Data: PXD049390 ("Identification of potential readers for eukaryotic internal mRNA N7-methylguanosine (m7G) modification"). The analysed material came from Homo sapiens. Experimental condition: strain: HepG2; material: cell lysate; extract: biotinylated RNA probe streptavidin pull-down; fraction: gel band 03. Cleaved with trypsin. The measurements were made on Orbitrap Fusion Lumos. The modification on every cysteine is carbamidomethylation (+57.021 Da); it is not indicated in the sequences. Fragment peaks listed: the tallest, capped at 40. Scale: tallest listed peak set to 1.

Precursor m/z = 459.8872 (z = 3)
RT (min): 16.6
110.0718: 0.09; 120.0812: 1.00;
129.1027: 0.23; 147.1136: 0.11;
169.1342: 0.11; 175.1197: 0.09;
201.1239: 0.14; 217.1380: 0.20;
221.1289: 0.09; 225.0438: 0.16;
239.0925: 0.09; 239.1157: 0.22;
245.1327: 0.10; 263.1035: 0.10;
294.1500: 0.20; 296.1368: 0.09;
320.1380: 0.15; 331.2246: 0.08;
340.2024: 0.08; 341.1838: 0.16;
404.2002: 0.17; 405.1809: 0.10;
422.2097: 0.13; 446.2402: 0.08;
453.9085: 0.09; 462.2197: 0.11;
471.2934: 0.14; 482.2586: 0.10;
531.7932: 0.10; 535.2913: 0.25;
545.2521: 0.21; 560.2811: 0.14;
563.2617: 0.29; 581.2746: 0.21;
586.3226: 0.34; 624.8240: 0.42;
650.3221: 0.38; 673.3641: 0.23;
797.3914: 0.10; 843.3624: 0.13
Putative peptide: THGPSTFDLQM[+15.9949]K
P(correct): 0.99
Other candidates: none found
Mods: oxidation on M11
Formula: C59H92N16O20S
Monoisotopic mass: 1376.6395 Da
Precursor mass error: +0.2 ppm
Share of listed intensity explained: 59%
Bonds covered: 8 of 11
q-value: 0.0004
Precursor neutral mass: 1376.640 Da
Residues whose order the peaks leave open: T1-H2, P4-T6
Fragment assignments: 120.0812: immonium F | 650.3221: y5 | 586.3226: y5-CH4SO | 563.2617: b6-H2O | 535.2913: y4 | 129.1027: y1-H2O | 239.1157: b2 | 581.2746: b6 | 294.1500: y2 | 404.2002: y3-H2O | 471.2934: y4-CH4SO | 843.3624: b8 | 422.2097: y3 | 147.1136: y1 | 405.1809: y3-NH3 | 797.3914: y6 | 263.1035: internal-FD | 296.1368: b3 | 110.0718: immonium H